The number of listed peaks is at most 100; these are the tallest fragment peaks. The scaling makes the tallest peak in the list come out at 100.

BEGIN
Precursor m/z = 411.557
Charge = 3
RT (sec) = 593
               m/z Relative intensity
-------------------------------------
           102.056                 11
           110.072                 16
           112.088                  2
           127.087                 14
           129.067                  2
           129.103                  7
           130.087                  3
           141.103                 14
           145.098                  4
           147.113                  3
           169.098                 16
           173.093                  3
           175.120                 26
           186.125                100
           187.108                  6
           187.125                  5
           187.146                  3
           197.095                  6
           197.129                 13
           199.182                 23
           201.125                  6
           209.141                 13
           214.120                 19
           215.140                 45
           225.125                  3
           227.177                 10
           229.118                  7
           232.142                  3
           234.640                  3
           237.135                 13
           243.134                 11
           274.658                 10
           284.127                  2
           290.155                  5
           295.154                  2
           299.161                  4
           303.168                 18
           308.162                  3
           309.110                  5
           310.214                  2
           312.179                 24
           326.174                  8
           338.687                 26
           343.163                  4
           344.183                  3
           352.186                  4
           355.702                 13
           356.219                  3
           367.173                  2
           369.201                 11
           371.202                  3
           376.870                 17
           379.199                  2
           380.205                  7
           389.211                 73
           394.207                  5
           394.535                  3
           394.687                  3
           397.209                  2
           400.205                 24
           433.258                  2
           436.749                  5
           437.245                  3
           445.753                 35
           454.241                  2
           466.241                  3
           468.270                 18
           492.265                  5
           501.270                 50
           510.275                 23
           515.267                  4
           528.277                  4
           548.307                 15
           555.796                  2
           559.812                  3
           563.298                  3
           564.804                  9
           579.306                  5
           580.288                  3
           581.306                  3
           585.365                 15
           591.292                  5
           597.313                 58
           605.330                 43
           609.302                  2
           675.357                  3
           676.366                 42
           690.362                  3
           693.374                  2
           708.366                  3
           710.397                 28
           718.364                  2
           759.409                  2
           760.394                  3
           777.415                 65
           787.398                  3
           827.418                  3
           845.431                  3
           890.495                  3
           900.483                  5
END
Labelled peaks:
102.056  E immonium
110.072  H immonium
112.088  R-NH3 immonium
129.067  AG internal
145.098  TA-CO internal
173.093  TA internal
175.120  y1
186.125  a2
187.146  IT-CO internal
197.095  b2-NH3
197.129  IT-H2O internal
201.125  VE-CO internal
209.141  HV-CO internal
214.120  b2
215.140  IT internal
225.125  EI-H2O internal
229.118  VE internal
237.135  HV internal
243.134  EI internal
274.658  y4^2
295.154  y2-NH3
303.168  y5^2
312.179  y2
326.174  EIT-H2O internal
338.687  y6^2
343.163  b3
344.183  EIT internal
367.173  TAGH internal
380.205  y7-H2O^2
389.211  y7^2
436.749  y8-H2O^2
437.245  y8-NH3^2
445.753  y8^2
501.270  y9-H2O^2
510.275  y9^2
548.307  y4
559.812  y10^2
605.330  y5
676.366  y6
759.409  y7-H2O
760.394  y7-NH3
777.415  y7
890.495  y8
Ranking:
* NVEITAGHVHR | near certain, 99%
Mods: none
Calculated monoisotopic mass: 1231.6422 Da
Explained intensity: 65%
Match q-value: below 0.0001
Protein match: Carbon monoxide-induced hydrogenase CooH, putative (DVU_2291, Q729Q8)
Location: 39-49
Further peaks fit a co-eluting peptide: ILEVHGR/2 at m/z 412.25, with b2 227.177, y2 232.142, b3 356.219, y3 369.201, y4 468.270, y5 597.313, y6 710.397

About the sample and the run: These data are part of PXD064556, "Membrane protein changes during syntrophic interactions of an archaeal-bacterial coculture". Species in the dataset: Nitratidesulfovibrio vulgaris str. Hildenborough and Methanococcus maripaludis S2. The sample: material: whole cells; medium: CCMA medium, anaerobic, 37 °C; time: stationary phase. The protease here was trypsin. Spectra from Orbitrap Exploris 480, fragmentation method HCD.